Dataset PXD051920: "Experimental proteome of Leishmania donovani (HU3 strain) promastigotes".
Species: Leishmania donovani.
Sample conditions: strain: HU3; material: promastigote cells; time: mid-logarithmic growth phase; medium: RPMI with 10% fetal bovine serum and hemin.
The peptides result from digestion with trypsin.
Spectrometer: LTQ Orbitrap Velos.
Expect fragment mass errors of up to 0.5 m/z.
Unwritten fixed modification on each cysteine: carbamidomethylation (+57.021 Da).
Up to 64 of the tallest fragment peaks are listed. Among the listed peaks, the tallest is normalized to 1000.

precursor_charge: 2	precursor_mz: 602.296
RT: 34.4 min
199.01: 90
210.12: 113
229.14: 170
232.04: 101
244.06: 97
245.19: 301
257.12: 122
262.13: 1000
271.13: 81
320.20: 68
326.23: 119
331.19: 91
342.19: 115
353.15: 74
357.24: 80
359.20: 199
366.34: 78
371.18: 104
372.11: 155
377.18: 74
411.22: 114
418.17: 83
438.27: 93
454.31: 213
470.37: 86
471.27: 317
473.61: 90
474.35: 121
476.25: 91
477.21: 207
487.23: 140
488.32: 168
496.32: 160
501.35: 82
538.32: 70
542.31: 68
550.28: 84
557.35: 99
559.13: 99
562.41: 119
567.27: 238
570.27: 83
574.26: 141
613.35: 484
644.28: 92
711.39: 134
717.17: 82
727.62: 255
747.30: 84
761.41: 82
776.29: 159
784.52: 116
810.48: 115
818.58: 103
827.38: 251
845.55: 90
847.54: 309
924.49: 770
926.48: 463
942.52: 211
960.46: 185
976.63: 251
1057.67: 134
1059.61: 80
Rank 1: QVEAYHVDSR
Assignment confidence: 99%
Elemental formula: C51H78N16O18; Calculated monoisotopic mass: 1202.5680 Da; Matched intensity: 46%; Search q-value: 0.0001; Measured neutral mass: 1202.577 Da; Order taken from the database: S9-R10
Annotated peaks:
- y2, 262.13
- y3, 377.18
- y4, 476.25
- y5, 613.35
- y6, 776.29
- y7, 847.54
- y8, 976.63
- y9++, 538.32
- b3, 357.24
- b7, 827.38
- b8, 942.52
- y2-NH3, 245.19
- y3-H2O, 359.20
- b2-H2O, 210.12
- b4-NH3, 411.22
- b5-NH3, 574.26
- b6-NH3, 711.39
- b7-NH3, 810.48
- b8-H2O, 924.49